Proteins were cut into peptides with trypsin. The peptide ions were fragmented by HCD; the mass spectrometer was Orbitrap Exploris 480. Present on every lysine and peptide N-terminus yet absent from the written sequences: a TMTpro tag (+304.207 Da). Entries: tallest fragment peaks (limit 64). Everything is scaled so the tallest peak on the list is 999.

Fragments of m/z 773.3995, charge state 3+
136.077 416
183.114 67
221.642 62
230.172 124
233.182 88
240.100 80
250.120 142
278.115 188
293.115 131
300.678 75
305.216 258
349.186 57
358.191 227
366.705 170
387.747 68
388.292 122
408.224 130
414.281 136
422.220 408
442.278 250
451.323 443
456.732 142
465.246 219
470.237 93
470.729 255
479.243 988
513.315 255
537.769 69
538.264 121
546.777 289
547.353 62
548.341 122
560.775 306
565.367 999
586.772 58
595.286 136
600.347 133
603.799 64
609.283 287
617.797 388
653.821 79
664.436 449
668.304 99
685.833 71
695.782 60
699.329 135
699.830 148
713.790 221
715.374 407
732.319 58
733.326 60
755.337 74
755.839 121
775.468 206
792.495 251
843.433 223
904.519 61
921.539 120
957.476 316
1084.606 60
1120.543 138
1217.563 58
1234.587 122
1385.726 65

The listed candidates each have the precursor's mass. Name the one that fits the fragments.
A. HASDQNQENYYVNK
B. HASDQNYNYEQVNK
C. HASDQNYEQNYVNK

Candidate B: HASDQNYNYEQVNK.

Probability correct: 0.99
Fragment annotation: 136.077 is immonium Y | 221.642 is b1++ | 250.120 is int(NY-CO) | 278.115 is int(NY) | 293.115 is int(YE) | 300.678 is b3++ | 305.216 is intact tag | 349.186 is b4-H2O++ | 358.191 is b4++ | 414.281 is a1 | 422.220 is b5++ | 442.278 is b1 | 451.323 is y1 | 470.237 is b6-H2O++ | 470.729 is b6-NH3++ | 479.243 is b6++ | 513.315 is b2 | 547.353 is y2-H2O | 548.341 is y2-NH3 | 560.775 is b7++ | 565.367 is y2 | 600.347 is b3 | 609.283 is b8-NH3++ | 617.797 is b8++ | 664.436 is y3 | 699.329 is b9++ | 699.830 is b9++ 13C | 715.374 is b4 | 755.337 is b10-NH3++ | 755.839 is b10-NH3++ 13C | 775.468 is y4-NH3 | 792.495 is y4 | 843.433 is b5 | 904.519 is y5-NH3 | 921.539 is y5 | 957.476 is b6 | 1084.606 is y6 | 1120.543 is b7 | 1217.563 is b8-NH3 | 1234.587 is b8